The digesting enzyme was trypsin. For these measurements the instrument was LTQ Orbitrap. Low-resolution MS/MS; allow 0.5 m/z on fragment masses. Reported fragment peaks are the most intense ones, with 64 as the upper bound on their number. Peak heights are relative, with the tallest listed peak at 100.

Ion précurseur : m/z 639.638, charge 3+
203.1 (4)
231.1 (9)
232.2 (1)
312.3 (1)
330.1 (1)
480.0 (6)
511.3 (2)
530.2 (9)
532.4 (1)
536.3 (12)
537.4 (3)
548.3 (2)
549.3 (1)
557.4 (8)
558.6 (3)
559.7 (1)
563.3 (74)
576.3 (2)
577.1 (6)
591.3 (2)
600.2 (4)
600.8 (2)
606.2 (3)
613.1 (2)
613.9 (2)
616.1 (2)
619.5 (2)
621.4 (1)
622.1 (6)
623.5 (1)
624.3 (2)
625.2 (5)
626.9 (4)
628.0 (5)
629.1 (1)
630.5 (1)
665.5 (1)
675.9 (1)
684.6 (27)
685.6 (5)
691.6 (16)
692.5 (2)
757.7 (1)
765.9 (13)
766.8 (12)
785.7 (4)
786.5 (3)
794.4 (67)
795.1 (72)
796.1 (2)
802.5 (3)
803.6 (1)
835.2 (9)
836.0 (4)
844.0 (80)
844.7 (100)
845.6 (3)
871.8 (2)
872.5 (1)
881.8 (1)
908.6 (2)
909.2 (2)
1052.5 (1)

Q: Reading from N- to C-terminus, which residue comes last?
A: Arginine, R.

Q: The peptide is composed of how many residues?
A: The peptide has 16 residues.

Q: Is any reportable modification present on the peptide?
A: No modification to report.

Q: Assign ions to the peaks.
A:
ion	m/z
y4	536.3
y6	802.5
y9^2	577.1
y11^2	684.6
y12^2	765.9
y13^2	794.4
y13^3	530.2
y14^2	844.0
y14^3	563.3
y15^2	908.6
b2	231.1
b11^2	626.9
b12^2	691.6
y14-H2O^2	835.2
a2	203.1
y4 13C	537.4
y6 13C	803.6

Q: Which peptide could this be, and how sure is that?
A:
  TEVGYSQGHRHEPTYR (secure, 99%)

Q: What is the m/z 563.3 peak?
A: That peak, m/z 563.3, is y14^3: the last 14 residues (VGYSQGHRHEPTYR), charge 3+.

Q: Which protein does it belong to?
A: Peptide methionine sulfoxide reductase A2-1 (MSRA2-1, Q7XUP7), residues 51 to 66.

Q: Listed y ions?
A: y4, y6, y9, y11, y12, y13, y14 and y15.